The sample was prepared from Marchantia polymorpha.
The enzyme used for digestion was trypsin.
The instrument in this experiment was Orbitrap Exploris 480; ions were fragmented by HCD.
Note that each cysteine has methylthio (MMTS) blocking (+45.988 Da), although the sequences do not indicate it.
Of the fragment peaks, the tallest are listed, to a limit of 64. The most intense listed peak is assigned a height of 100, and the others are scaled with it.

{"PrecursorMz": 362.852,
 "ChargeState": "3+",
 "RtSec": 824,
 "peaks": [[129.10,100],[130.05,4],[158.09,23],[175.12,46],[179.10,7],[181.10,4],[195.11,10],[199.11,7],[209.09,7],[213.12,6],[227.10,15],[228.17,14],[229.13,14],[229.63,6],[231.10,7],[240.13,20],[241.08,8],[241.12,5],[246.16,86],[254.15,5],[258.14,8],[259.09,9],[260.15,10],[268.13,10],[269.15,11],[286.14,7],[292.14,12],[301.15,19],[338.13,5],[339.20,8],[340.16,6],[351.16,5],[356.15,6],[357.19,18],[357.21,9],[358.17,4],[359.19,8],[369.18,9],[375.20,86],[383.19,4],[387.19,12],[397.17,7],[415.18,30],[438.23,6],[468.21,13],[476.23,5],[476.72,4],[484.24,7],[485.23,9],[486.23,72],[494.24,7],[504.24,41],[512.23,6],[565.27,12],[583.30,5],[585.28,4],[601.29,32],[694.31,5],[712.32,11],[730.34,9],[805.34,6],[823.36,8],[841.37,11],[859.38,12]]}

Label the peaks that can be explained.
175.12 -> y1; 246.16 -> y2; 375.20 -> y3; 504.24 -> y4; 601.29 -> y5; 301.15 -> y5^2; 730.34 -> y6; 859.38 -> y7; 494.24 -> y8^2; 228.17 -> b2; 357.21 -> b3; 158.09 -> y1-NH3; 229.13 -> y2-NH3; 357.19 -> y3-H2O; 358.17 -> y3-NH3; 179.10 -> y3-H2O^2; 486.23 -> y4-H2O; 292.14 -> y5-H2O^2; 712.32 -> y6-H2O; 841.37 -> y7-H2O; 485.23 -> y8-H2O^2; 339.20 -> b3-H2O; 199.11 -> internal EP-CO; 209.09 -> internal EP-H2O; 227.10 -> internal EP; 231.10 -> internal EE-CO; 240.13 -> internal KE-H2O; 241.08 -> internal EE-H2O; 258.14 -> internal KE; 259.09 -> internal EE; 338.13 -> internal EEP-H2O; 356.15 -> internal EEP; 369.18 -> internal KEE-H2O; 387.19 -> internal KEE; 484.24 -> internal KEEP

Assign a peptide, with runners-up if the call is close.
{"VKEEPEEAR": "99%"}

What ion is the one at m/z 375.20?
Identity of m/z 375.20: y3 - the last 3 residues (EAR), charge 1+.